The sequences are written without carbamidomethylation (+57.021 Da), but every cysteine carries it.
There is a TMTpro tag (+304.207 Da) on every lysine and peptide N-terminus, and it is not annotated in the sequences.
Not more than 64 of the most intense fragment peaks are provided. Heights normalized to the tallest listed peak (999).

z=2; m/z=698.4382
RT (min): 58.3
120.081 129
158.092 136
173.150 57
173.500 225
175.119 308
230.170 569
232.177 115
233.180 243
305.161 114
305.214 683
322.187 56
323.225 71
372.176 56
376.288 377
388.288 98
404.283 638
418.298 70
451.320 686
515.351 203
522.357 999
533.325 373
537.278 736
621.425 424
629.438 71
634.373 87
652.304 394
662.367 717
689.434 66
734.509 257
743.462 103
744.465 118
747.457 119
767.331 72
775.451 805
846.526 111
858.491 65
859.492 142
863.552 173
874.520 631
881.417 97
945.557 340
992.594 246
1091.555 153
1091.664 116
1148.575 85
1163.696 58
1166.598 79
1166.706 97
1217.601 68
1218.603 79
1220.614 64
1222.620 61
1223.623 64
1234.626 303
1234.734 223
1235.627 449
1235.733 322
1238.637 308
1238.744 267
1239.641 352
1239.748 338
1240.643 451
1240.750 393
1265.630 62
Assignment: VEELVAK
Chance of being right: 50%
Other contenders: VEEIVAK (prob. 50%)
These differ only by I and L, which have the same mass.
Fragment matches (top candidate): {"305.214": "cleaved tag", "372.176": "EEL internal", "376.288": "a1", "404.283": "b1", "451.320": "y1", "522.357": "y2", "533.325": "b2", "621.425": "y3", "634.373": "a3", "662.367": "b3", "689.434": "p-H2O^2", "734.509": "y4", "747.457": "a4", "775.451": "b4", "846.526": "y5-NH3", "863.552": "y5", "874.520": "b5", "945.557": "b6", "992.594": "y6"}

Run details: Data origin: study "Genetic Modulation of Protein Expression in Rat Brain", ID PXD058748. The sample was sourced from Rattus norvegicus. Experimental condition: material: whole brain. Digested with trypsin. Spectra from Orbitrap Fusion, fragmentation method HCD.